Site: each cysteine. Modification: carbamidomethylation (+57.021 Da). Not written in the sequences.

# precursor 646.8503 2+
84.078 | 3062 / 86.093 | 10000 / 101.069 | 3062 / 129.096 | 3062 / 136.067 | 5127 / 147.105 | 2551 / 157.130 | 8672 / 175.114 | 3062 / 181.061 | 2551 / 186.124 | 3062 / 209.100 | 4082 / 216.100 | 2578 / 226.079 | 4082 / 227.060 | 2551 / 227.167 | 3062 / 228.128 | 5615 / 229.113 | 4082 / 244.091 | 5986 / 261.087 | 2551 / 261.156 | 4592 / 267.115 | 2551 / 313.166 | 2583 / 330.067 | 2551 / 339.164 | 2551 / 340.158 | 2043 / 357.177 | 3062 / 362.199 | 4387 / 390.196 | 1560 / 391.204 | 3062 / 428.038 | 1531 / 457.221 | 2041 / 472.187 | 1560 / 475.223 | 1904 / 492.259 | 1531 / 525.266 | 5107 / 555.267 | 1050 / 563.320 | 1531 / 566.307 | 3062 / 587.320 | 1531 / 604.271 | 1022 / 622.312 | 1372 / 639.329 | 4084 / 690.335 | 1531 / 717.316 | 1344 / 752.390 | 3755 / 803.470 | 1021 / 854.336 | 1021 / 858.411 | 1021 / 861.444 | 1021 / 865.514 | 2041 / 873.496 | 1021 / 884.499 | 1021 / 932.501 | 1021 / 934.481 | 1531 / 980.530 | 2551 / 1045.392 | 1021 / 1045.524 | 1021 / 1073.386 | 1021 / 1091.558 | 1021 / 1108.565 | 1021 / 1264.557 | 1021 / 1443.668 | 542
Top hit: ALQDILNYTNK
Est. probability: 0.99
PTMs: none; Elemental formula: C57H93N15O19; Calculated monoisotopic mass: 1291.6772 Da; Mass error: +6.8 ppm; Share of listed intensity explained: 29%; Bonds covered: 7 of 10; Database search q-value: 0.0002; Precursor neutral mass: 1291.686 Da; Residues the ladder does not order: A1-L2, D4-I5, N10-K11
Peak identities: 84.078: imm(K-NH3) | 101.069: imm(Q) | 157.130: a2 | 261.156: y2 | 357.177: internal-LQD | 362.199: y3 | 391.204: internal-LNY | 525.266: y4 | 639.329: y5 | 752.390: y6 | 980.530: y8 | 1091.558: y9-NH3 | 1108.565: y9

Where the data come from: The digestion used trypsin.